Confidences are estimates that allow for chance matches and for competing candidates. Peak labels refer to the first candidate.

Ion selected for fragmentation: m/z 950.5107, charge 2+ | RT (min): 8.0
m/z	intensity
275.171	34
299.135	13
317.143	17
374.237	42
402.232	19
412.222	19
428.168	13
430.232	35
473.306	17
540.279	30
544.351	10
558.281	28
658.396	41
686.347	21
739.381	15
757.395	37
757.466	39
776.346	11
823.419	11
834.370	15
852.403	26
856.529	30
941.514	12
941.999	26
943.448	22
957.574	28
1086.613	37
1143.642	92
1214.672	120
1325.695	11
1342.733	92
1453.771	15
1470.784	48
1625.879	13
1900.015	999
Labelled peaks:
- y3 +GAK, 275.17
- y4 +V, 374.24
- y5 +V, 473.31
- y6 +A, 544.35
- y7 +N, 658.40
- y8 +V, 757.47
- y9 +V, 856.53
- y10 +T, 957.57
- y11 +E, 1086.61
- y12 +G, 1143.64
- y13 +A, 1214.67
- y14 +Q, 1342.73
- y15 +Q, 1470.78
- b4, 317.14
- b5 +L, 430.23
- b6 +Q, 558.28
- b7 +Q, 686.35
- b8 +A, 757.40
- b10 +GE, 943.45
- b17, 1625.88
- y14-NH3, 1325.70
- y15-NH3, 1453.77
- b4-H2O, 299.14
- b5-H2O, 412.22
- b6-H2O, 540.28
- b8-H2O, 739.38
- a5, 402.23
- prec-H2O++, 941.51
- prec-NH3++, 942.00
- prec, 1900.02
Leading candidate: TGSALQQAGETVVNAVVGAK
Chance of being right: 99%
Could also be: none
Modified residues: none | Chemical formula: C80H138N24O29 | Calculated monoisotopic mass: 1899.0062 Da | Mass error: +0.4 ppm | Explained intensity: 96% | Bond coverage: 14 of 19 | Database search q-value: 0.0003

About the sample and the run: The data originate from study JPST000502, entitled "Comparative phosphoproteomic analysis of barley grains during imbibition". enzyme=trypsin. The peptides were measured on TripleTOF 5600.